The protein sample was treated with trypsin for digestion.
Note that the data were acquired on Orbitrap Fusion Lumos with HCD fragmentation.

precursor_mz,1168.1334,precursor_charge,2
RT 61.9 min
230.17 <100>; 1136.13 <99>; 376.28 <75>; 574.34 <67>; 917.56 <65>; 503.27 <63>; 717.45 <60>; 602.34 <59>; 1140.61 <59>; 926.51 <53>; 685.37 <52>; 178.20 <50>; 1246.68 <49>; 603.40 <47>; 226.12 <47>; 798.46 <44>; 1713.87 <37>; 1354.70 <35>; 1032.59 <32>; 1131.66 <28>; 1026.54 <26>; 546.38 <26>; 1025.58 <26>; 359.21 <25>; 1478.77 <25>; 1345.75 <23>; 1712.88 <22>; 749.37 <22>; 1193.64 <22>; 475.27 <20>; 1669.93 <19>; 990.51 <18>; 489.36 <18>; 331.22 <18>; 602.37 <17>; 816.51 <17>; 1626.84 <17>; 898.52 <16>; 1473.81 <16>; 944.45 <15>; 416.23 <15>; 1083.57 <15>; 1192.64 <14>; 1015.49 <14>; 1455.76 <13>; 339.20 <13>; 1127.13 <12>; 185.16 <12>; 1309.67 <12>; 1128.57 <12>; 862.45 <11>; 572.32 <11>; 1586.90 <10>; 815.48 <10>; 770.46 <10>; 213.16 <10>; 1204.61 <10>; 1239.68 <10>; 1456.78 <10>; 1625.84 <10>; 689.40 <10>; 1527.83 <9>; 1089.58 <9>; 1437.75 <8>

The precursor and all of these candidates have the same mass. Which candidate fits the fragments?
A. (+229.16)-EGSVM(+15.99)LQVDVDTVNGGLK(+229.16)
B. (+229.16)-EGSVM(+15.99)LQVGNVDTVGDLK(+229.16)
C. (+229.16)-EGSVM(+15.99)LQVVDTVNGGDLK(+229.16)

It's A: (+229.16)-EGSVM(+15.99)LQVDVDTVNGGLK(+229.16). Ion matches (b and y): 22 for A, 14 for B and 15 for C.

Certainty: firm, 99%
Peaks accounted for: [(230.17, "intact tag"), (331.22, "a1"), (359.21, "b1"), (376.28, "y1"), (416.23, "b2"), (475.27, "a3"), (489.36, "y2"), (503.27, "b3"), (546.38, "y3"), (574.34, "a4"), (602.34, "b4"), (603.40, "y4"), (685.37, "b5-CH4SO"), (717.45, "y5"), (749.37, "b5"), (798.46, "b6-CH4SO"), (816.51, "y6"), (862.45, "b6"), (917.56, "y7"), (926.51, "b7-CH4SO"), (990.51, "b7"), (1025.58, "b8-CH4SO"), (1032.59, "y8"), (1089.58, "b8"), (1131.66, "y9"), (1136.13, "precursor-CH4SO 2+"), (1140.61, "b9-CH4SO"), (1204.61, "b9"), (1239.68, "b10-CH4SO"), (1246.68, "y10"), (1345.75, "y11"), (1354.70, "b11-CH4SO"), (1455.76, "b12-CH4SO"), (1456.78, "y12-NH3"), (1473.81, "y12"), (1586.90, "y13"), (1669.93, "y14-CH4SO")]